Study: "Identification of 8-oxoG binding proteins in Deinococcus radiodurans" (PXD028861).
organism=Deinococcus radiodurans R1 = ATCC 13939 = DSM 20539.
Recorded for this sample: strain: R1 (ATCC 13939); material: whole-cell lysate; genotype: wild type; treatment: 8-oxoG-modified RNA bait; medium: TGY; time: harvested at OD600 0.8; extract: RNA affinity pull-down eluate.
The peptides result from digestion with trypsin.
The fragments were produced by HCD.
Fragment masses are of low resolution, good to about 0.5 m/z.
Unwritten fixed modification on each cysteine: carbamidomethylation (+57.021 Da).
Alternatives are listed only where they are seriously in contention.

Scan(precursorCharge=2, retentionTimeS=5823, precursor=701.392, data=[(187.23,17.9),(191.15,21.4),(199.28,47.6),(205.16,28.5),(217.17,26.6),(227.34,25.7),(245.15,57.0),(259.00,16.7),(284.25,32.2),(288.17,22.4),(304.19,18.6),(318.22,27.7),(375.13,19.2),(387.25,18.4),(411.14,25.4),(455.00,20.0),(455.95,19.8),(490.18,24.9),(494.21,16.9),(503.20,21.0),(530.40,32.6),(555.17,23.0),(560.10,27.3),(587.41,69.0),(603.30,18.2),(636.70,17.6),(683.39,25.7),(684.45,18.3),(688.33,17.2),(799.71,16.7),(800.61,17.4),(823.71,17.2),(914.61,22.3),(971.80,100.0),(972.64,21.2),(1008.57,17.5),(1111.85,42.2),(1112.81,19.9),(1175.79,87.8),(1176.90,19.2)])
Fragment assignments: a2 = 199.28, b2 = 227.34, b3 = 284.25, y2 = 304.19, y4 = 530.40, y10^2 = 560.10, y5 = 587.41, b6 = 603.30, y6-NH3 = 683.39, y7 = 799.71, y8 = 914.61, y9 = 971.80, y9 13C = 972.64, y11 = 1175.79, y11 13C = 1176.90
Candidate: ILGM[Oxidation]GDVLGLIER (confidence 99%)
PTMs: oxidation on M4; Chemical formula: C61H108N16O19S; Cleavages seen: 8 of 12; Organism: Deinococcus radiodurans; Residues whose order the peaks leave open: V7-L8, E12-R13